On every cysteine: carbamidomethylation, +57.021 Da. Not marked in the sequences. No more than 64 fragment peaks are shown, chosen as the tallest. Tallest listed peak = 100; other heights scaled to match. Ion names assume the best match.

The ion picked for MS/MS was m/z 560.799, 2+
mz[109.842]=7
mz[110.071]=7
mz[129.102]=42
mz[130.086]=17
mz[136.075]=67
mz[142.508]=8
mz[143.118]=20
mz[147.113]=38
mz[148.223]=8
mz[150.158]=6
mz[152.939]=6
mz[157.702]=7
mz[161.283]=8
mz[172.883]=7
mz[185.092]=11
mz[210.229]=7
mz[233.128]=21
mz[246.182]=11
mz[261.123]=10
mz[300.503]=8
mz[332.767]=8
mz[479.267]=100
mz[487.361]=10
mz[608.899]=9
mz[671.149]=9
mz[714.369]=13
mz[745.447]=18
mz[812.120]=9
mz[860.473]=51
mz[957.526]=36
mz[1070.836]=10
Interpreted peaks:
| m/z | ion |
|---|---|
| 147.113 | y_1 +K |
| 246.182 | y_2 +V |
| 487.361 | y_4 +LK |
| 745.447 | y_6 +EE |
| 860.473 | y_7 +D |
| 957.526 | y_8 +P |
| 479.267 | y_8(2+) |
| 261.123 | b_2 +YP |
| 129.102 | y_1-H2O |
| 130.086 | y_1-NH3 |
| 233.128 | a_2 |
| 136.075 | imm. Y |
Matches: {"YPDEELKVK": "99%"}
Formula: C51H81N11O17 | Cleavages seen: 6 of 8 | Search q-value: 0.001 | Protein match: Hypothetical lipoprotein (Fjoh_0008, A5FP15) | Location: 94-102 | Taxon: Flavobacterium johnsoniae | Observed mass: 1119.583 Da

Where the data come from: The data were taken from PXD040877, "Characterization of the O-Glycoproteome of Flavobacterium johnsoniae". Sample: Flavobacterium johnsoniae UW101. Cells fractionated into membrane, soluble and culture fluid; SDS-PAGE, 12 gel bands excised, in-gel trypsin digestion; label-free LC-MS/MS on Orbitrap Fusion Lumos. Sample details: strain: UW101; extract: SDS-PAGE gel bands, trypsin digest. Digestion of the proteins employed trypsin. Measurements were performed with Orbitrap Fusion Lumos as the instrument.